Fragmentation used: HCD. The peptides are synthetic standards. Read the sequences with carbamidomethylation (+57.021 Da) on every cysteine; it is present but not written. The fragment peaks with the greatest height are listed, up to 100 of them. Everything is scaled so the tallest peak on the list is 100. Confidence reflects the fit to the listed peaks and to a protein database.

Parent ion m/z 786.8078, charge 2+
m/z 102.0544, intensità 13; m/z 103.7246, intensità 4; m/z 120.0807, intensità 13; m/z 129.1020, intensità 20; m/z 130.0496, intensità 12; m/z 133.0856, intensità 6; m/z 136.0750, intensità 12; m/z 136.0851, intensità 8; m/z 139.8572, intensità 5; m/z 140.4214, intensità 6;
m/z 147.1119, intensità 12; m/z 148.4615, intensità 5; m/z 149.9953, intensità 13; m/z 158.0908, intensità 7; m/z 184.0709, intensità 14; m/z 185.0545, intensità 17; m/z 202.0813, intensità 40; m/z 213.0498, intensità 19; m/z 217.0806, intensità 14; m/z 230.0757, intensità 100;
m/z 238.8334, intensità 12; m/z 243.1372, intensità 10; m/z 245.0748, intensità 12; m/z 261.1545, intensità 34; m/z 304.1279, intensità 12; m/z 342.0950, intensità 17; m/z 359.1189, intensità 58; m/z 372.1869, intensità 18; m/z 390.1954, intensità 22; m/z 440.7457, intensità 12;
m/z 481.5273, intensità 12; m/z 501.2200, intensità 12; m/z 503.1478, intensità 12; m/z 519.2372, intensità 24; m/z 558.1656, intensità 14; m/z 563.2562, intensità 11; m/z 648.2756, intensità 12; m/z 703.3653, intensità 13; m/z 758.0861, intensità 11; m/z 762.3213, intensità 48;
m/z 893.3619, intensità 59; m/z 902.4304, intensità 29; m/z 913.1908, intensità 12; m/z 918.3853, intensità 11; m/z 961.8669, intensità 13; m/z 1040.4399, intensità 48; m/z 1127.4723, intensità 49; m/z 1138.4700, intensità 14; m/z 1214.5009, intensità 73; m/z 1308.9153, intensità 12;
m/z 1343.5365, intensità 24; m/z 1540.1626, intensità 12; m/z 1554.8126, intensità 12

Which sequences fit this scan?
NDESSFMNEEENK (confidence 0.99)

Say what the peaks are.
[(102.0544, "E immonium"), (120.0807, "F immonium"), (129.1020, "y_1-H2O"), (147.1119, "y_1"), (202.0813, "a_2"), (213.0498, "b_2-NH3"), (217.0806, "int(ES)"), (230.0757, "b_2"), (245.0748, "int(DE)"), (261.1545, "y_2"), (342.0950, "b_3-NH3"), (359.1189, "b_3"), (372.1869, "y_3-H2O"), (390.1954, "y_3"), (519.2372, "y_4"), (648.2756, "y_5"), (762.3213, "y_6"), (893.3619, "y_7"), (1040.4399, "y_8"), (1127.4723, "y_9"), (1214.5009, "y_10"), (1343.5365, "y_11")]

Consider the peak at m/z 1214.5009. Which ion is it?
The signal at m/z 1214.5009 corresponds to y_10, namely the last 10 residues (SSFMNEEENK), charge 1+.

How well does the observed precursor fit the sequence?
Theoretical m/z = 786.8096, thus error = -2.2 ppm.

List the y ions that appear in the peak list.
y1, y2, y3, y4, y5, y6, y7, y8, y9, y10 and y11.